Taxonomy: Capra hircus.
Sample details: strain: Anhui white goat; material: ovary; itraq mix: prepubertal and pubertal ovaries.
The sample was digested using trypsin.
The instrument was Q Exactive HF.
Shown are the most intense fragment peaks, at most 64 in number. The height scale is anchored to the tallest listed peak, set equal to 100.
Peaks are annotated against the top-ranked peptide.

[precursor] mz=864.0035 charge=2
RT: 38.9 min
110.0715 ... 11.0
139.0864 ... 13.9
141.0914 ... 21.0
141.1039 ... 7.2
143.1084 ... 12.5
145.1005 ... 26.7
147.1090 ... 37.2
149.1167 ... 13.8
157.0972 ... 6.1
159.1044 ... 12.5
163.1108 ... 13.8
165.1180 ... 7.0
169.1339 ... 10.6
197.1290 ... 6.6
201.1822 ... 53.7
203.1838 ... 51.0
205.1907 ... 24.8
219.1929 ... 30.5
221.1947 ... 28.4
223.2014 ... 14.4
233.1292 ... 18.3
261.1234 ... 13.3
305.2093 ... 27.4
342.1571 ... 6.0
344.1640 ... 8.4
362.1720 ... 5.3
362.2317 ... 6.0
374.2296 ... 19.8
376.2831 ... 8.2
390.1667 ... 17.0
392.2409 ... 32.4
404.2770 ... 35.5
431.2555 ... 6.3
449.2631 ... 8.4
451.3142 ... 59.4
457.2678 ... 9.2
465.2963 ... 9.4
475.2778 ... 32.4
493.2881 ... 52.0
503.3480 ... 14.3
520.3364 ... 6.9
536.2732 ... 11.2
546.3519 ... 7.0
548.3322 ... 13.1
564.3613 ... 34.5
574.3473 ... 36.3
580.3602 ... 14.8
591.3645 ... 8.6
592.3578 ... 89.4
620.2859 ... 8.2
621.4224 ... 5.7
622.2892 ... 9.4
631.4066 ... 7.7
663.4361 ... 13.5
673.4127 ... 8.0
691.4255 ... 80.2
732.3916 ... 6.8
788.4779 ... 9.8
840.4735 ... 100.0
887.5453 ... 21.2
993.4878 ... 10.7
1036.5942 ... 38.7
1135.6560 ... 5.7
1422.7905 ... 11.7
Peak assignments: 840.4735 [y4], 592.3578 [b3], 691.4255 [b4], 451.3142 [y1], 493.2881 [b2], 1036.5942 [y6], 574.3473 [b3-18], 564.3613 [a3], 392.2409 [b1], 475.2778 [b2-18], 305.2093 [intact tag], 887.5453 [b6], 233.1292 [internal-PY-28], 390.1667 [internal-PYE], 580.3602 [y2], 261.1234 [internal-PY], 169.1339 [internal-VP-28], 788.4779 [b5], 465.2963 [a2], 673.4127 [b4-18], 197.1290 [internal-VP], 1135.6560 [y7]
Peptide call: (+304.21)-STVVPVPYEK(+304.21), strong
Modified residues: an iTRAQ 8-plex tag on the N-terminus and an iTRAQ 8-plex tag on K10
Chemical formula: C66[13C]14H131N17[15N]2O22
Cleavages seen: 8 of 9
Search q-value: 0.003
Measured neutral mass: 1725.992 Da
Order not fixed by the main ion series: P7-Y8